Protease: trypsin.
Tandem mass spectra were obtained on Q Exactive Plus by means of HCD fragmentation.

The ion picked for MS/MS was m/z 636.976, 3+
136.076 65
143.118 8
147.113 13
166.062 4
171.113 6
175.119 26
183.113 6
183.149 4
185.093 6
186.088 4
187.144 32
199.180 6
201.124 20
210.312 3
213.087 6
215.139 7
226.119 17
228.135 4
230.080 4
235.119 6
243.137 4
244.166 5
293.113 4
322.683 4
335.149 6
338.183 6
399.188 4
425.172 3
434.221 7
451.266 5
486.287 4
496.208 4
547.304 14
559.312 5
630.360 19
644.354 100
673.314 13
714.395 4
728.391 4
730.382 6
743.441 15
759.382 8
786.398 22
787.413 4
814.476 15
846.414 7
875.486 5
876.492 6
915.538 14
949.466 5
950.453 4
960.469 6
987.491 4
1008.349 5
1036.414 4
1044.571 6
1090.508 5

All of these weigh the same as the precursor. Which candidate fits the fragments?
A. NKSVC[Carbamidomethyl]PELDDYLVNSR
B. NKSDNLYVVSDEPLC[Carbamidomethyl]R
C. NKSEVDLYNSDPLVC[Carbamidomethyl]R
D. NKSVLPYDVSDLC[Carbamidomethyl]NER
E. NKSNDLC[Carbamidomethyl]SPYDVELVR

Select C (NKSEVDLYNSDPLVC[Carbamidomethyl]R).

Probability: 99%
Labelled peaks: 136.076: immonium Y; 175.119: y1; 185.093: internal DP-CO; 213.087: internal DP; 226.119: b2-NH3; 322.683: y5++; 335.149: y2; 434.221: y3; 547.304: y4; 644.354: y5; 673.314: b6; 759.382: y6; 786.398: b7; 846.414: y7; 949.466: b8